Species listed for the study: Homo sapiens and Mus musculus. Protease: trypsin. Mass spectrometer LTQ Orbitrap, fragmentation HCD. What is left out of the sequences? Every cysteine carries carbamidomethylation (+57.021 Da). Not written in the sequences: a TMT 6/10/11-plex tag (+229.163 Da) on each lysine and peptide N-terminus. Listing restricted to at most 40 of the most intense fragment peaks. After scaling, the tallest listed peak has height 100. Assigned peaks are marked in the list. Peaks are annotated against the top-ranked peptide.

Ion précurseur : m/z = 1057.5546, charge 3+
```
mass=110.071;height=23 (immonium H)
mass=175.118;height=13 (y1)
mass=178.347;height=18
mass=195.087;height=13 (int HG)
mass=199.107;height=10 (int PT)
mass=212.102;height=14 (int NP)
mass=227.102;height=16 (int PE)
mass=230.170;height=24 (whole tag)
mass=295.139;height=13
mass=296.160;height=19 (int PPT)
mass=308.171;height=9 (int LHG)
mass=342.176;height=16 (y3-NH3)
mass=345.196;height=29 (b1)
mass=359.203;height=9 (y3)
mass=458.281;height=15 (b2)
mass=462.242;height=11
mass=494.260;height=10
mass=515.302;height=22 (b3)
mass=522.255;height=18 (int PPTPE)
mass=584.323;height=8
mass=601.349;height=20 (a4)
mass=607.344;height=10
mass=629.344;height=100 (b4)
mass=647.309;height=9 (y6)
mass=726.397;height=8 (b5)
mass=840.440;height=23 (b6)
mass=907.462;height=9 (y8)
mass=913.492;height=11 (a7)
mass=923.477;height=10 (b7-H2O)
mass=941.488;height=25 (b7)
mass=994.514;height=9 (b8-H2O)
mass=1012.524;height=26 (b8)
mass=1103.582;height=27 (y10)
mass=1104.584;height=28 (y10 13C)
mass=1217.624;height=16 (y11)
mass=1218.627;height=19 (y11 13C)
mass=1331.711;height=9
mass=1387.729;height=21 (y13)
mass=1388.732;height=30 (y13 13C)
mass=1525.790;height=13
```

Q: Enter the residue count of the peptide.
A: 28 residues.

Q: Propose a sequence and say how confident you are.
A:
1) DLGNPNTAPPTPELHGINPVFLSSNPSR 99%

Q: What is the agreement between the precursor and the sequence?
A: That is an error of +1.9 ppm, since the calculated m/z is 1057.5526.

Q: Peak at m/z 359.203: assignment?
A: At m/z 359.203 the ion is y3, which denotes the last 3 residues (PSR), charge 1+.

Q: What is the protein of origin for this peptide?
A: Polyhomeotic-like protein 1 (PHC1, P78364, Homo sapiens), residues 912 to 939.

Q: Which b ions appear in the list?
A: b1, b2, b3, b4, b5, b6, b7 and b8.